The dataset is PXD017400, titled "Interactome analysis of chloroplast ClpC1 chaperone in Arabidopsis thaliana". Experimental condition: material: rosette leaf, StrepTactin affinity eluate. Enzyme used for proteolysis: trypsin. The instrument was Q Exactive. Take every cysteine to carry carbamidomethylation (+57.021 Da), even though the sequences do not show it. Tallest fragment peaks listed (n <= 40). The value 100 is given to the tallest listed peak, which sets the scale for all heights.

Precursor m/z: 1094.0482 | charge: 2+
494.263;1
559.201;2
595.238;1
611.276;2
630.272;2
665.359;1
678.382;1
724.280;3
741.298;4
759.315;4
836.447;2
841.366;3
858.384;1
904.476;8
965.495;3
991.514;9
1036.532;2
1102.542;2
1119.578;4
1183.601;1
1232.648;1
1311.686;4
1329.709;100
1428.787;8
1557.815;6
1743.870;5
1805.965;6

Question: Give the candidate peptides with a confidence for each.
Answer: SLNEGEEVPLQSPEAIEAFK - very high

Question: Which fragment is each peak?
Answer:
y4: 494.263
y6: 678.382
y8: 904.476
y9: 991.514
y10: 1119.578
y11: 1232.648
y12: 1329.709
y12(2+): 665.359
y13: 1428.787
y14: 1557.815
y16: 1743.870
b6: 630.272
b7: 759.315
b8: 858.384
y10-NH3: 1102.542
y12-H2O: 1311.686
b7-H2O: 741.298
b8-NH3: 841.366

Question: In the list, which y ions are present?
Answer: y4, y6, y8, y9, y10, y11, y12, y13, y14 and y16.

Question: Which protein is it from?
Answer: Protein PLASTID TRANSCRIPTIONALLY ACTIVE 10 (PTAC10, F4JF21), residues 95 to 114; it is shared, with other genes numbering 1.

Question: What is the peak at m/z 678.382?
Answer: The ion at m/z 678.382 is y6, corresponding to the last 6 residues (AIEAFK), charge 1+.

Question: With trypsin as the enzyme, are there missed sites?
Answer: Zero missed sites.